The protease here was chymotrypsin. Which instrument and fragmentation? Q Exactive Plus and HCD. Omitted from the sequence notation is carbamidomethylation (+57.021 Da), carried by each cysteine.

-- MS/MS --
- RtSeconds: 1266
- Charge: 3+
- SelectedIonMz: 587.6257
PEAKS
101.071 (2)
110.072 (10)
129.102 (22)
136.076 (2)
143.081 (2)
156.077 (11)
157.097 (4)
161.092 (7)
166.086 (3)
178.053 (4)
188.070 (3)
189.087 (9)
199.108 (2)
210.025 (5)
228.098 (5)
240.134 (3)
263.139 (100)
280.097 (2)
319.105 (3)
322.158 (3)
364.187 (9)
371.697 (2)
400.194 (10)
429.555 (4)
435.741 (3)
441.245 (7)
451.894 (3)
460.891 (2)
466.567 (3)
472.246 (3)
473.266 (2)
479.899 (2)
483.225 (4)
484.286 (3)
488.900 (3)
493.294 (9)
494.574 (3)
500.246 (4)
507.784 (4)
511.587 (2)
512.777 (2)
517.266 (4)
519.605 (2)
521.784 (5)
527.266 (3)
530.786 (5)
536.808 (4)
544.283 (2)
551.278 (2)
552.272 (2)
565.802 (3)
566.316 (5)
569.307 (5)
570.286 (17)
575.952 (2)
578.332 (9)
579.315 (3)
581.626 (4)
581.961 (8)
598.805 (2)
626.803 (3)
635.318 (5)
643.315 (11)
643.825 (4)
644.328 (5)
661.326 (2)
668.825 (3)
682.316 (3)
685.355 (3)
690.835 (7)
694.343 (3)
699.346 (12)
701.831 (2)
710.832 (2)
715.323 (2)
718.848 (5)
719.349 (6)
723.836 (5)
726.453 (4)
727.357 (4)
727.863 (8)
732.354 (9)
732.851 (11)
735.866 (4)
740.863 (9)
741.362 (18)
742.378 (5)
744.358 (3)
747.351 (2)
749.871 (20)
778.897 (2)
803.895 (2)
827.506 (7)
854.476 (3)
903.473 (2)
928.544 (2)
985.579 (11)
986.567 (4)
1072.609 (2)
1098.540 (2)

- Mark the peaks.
  166.086,y1
263.139,y2
364.187,y3
400.194,b4
643.315,b6
322.158,b6++
742.378,b7
371.697,b7++
435.741,b8++
635.318,b12++
699.346,b13++
749.871,b14++
626.803,b12-NH3++
690.835,b13-NH3++
740.863,b14-H2O++
741.362,b14-NH3++
581.626,precursor-H2O+++
101.071,imm Q
581.961,precursor-H2O+++ isotope

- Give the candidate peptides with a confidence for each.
  RGADKDVKNNNGQTPF - 0.99

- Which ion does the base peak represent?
  The annotation at m/z 263.139 is y2, which stands for the last 2 residues (PF), charge 1+.